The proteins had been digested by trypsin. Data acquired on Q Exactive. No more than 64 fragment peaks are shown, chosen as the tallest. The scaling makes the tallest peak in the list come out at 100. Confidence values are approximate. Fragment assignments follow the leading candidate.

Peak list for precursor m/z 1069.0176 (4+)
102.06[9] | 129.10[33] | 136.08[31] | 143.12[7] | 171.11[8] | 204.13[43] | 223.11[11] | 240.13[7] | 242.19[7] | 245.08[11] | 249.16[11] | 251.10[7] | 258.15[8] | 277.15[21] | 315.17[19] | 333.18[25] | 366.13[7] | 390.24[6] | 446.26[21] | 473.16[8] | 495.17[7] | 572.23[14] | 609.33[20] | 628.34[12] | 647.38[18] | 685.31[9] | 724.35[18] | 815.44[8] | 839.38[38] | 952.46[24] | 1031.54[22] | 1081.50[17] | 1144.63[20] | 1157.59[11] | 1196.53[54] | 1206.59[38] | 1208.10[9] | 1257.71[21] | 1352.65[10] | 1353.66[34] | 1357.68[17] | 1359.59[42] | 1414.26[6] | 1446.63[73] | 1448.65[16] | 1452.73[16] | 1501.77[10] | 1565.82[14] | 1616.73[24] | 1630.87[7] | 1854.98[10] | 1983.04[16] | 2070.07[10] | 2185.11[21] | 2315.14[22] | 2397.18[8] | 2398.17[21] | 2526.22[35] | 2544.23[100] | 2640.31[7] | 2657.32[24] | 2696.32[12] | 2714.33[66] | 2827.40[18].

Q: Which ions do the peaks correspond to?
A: y2 +GK at 204.13 | y3 +E at 333.18 | y4 +L at 446.26 | y5 +Y at 609.33 | y6 +D at 724.35 | y7 +D at 839.38 | y8 +I at 952.46 | y9 +E at 1081.50 | y10 +D at 1196.53 | y11 +Y at 1359.59 | y12 +S at 1446.63 | y14 +GI at 1616.73 | b2 +LY at 277.15 | b3 +L at 390.24 | b5 +KE at 647.38 | b9 at 1031.54 | b10 +L at 1144.63 | b11 +L at 1257.71 | b13 +DE at 1501.77 | b14^2 +K at 815.44 | b16 +PQ at 1854.98 | b17 +Q at 1983.04 | b18 +S at 2070.07 | b19 +D at 2185.11 | b20^2 +E at 1157.59 | b21^2 +T at 1208.10 | b22 +E at 2544.23 | b23 +L at 2657.32 | b24 +G at 2714.33 | b24^2 at 1357.68 | y1-H2O at 129.10 | y3-H2O at 315.17 | b21-H2O at 2397.18 | b21-NH3 at 2398.17 | b22-H2O at 2526.22 | b23-NH3 at 2640.31 | b24-H2O at 2696.32 | a2 at 249.16 | int LG-CO at 143.12 | int LG at 171.11 | int SY-CO at 223.11 | int KE-H2O at 240.13 | int LK at 242.19 | int DE at 245.08 | int SY at 251.10 | int KE at 258.15 | int SYD at 366.13 | int SYDE at 495.17 | immonium E at 102.06 | immonium Y at 136.08

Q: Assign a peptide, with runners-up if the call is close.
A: LYLKEPTADLLDEKPQQSDETELGISYDEIDDYLEGK
Match confidence: 0.99
Lower-ranked matches: n/a

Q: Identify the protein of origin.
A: NH(3)-dependent NAD(+) synthetase (nadE, P08164), residues 203 to 239.

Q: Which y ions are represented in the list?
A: y2, y3, y4, y5, y6, y7, y8, y9, y10, y11, y12 and y14.

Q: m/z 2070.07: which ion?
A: m/z 2070.07 is assigned as b18, that is, the first 18 residues (LYLKEPTADLLDEKPQQS), charge 1+.

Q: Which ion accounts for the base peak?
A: The annotation at m/z 2544.23 is b22, which stands for the first 22 residues (LYLKEPTADLLDEKPQQSDETE), charge 1+.